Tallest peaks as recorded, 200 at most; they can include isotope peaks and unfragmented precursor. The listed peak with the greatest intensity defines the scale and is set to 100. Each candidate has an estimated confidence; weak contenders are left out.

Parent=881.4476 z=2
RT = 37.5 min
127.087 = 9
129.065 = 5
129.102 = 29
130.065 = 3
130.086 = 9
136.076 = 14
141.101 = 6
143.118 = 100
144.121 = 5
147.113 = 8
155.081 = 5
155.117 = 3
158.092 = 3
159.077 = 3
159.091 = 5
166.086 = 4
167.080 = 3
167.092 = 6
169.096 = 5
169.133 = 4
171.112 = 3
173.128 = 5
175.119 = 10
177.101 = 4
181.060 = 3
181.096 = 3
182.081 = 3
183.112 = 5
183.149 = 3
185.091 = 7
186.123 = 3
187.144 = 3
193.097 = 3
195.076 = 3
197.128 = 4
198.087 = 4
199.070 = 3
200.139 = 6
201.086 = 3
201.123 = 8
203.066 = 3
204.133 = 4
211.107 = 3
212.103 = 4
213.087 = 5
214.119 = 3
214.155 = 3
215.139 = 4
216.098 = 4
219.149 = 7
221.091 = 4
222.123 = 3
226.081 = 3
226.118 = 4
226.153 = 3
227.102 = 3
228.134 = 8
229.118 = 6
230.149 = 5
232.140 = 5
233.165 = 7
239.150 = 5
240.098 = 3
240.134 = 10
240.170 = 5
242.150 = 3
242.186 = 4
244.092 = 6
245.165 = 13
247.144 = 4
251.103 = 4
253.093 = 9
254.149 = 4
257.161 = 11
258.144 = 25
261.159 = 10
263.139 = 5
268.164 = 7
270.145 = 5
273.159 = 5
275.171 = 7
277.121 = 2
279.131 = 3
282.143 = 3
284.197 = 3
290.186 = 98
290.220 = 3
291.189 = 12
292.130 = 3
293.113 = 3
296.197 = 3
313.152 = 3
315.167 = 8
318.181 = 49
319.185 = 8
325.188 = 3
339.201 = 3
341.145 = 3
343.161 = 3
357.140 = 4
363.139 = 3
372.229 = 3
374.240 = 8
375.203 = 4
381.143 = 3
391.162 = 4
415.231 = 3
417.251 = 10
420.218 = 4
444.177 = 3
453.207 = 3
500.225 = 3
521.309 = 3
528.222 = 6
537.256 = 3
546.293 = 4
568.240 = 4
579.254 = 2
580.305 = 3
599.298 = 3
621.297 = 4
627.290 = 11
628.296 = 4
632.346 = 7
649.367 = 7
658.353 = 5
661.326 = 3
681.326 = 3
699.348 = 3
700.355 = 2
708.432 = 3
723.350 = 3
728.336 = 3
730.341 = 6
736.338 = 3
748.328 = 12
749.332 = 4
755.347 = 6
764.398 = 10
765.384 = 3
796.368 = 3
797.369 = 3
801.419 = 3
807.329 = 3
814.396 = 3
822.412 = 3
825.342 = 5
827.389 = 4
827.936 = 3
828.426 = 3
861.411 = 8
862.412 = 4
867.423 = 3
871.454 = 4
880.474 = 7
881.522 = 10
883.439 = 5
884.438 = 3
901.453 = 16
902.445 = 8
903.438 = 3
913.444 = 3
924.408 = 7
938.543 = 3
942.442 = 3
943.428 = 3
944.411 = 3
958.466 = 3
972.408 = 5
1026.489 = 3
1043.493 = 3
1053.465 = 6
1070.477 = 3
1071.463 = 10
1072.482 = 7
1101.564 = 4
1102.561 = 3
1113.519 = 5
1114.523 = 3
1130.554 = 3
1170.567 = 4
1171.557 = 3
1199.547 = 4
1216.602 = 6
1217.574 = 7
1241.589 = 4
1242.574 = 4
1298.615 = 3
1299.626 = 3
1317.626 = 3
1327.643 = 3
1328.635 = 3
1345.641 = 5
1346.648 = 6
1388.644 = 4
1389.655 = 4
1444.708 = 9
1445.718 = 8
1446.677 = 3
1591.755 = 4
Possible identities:
1. [Carbamidomethyl]-LFVEDSIHDQFVQK | 85%
PTMs: carbamidomethylation on the N-terminus
Elemental formula: C80H120N20O25
Calculated mass: 1760.8733 Da
Intensity explained: 50%
Cleavages seen: 12 of 13
Observed mass: 1760.881 Da
Order not fixed by the main ion series: S6-I7
Explained peaks:
- 147.113: y_1
- 275.171: y_2
- 374.240: y_3
- 521.309: y_4
- 649.367: y_5
- 764.398: y_6
- 901.453: y_7
- 1101.564: y_9
- 1216.602: y_10
- 1345.641: y_11
- 1444.708: y_12
- 1591.755: y_13
- 171.112: b_1
- 318.181: b_2
- 417.251: b_3
- 546.293: b_4
- 661.326: b_5
- 1113.519: b_9
- 1241.589: b_10
- 621.297: b_10 2+
- 1388.644: b_11
- 129.102: y_1-H2O
- 130.086: y_1-NH3
- 257.161: y_2-H2O
- 258.144: y_2-NH3
- 632.346: y_5-NH3
- 883.439: y_7-H2O
- 1327.643: y_11-H2O
- 730.341: b_6-H2O
- 143.118: a_1
- 290.186: a_2
- 173.128: SI-CO internal
- 183.112: SI-H2O internal
- 200.139: VQ-CO internal
- 201.123: SI internal
- 203.066: DS internal
- 211.107: VE-H2O internal
- 216.098: DQ-CO internal
- 219.149: FV-CO internal
- 228.134: VQ internal
- 229.118: VE internal
- 244.092: DQ internal
- 247.144: FV internal
- 253.093: HD internal
- 375.203: QFV internal
- 391.162: DQF internal
- 453.207: DSIH internal
- 528.222: HDQF internal
- 144.121: a_1 13C
- 291.189: a_2 13C
- 319.185: b_2 13C
- 884.438: y_7-H2O 13C
- 1102.561: y_9 13C
- 1114.523: b_9 13C
- 1328.635: y_11-H2O 13C
- 1346.648: y_11 13C
- 1389.655: b_11 13C
- 1445.718: y_12 13C

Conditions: Conditions of this sample: genotype: wild type. Protein digestion was performed with trypsin. Fragmentation by HCD.